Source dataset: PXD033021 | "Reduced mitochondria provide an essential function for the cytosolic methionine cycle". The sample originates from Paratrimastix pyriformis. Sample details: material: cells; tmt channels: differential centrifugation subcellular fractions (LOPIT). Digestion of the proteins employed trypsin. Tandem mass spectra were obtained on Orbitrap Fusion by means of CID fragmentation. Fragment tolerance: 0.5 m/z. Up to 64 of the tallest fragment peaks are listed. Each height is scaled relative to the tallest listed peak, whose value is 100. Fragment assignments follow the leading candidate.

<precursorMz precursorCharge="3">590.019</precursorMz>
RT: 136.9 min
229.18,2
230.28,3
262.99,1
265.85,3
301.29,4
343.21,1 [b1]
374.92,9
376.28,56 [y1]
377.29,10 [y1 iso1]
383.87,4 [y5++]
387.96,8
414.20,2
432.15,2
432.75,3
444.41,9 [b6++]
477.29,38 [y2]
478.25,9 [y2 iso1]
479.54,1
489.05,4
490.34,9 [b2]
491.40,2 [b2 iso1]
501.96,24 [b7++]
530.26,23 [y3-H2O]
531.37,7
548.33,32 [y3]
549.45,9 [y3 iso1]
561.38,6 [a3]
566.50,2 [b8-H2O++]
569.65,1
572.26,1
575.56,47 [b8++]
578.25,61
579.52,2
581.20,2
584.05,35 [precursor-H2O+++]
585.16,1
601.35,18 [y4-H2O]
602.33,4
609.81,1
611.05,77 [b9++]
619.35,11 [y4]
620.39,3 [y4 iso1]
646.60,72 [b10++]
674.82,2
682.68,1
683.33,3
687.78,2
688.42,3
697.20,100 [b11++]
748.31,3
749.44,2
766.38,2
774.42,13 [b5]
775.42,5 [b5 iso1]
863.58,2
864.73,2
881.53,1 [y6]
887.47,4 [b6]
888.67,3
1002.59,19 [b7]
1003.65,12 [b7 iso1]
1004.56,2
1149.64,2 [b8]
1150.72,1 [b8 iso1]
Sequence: (+229.16)-LFVGQLDFAATK(+229.16)
Estimated confidence: 0.99
Calculated monoisotopic mass: 1767.0337 Da; Backbone bonds with an ion: 9 of 11; Protein: Nucleolin S homeolog (PAPYR_8034, A0ABQ8UBH7); Protein positions: 458-469; Protein's organism: Paratrimastix pyriformis; Neutral mass: 1767.035 Da